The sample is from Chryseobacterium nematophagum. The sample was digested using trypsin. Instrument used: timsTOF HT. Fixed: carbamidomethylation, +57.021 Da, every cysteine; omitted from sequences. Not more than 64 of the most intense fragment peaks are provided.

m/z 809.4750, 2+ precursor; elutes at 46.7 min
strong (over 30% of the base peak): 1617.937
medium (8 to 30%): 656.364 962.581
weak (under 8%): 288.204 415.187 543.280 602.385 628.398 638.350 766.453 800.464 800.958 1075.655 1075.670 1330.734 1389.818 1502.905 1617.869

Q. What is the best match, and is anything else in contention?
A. DLGEKLPVHLIDLR
P(correct): 99%
Close rivals: none found

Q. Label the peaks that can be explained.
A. 288.204: y2 | 415.187: b4 | 543.280: b5 | 602.385: y10++ | 638.350: b6-H2O | 656.364: b6 | 766.453: y6 | 800.464: precursor-H2O++ | 800.958: precursor-NH3++ | 962.581: y8 | 1075.655: y9 | 1330.734: b12 | 1389.818: y12 | 1502.905: y13 | 1617.937: precursor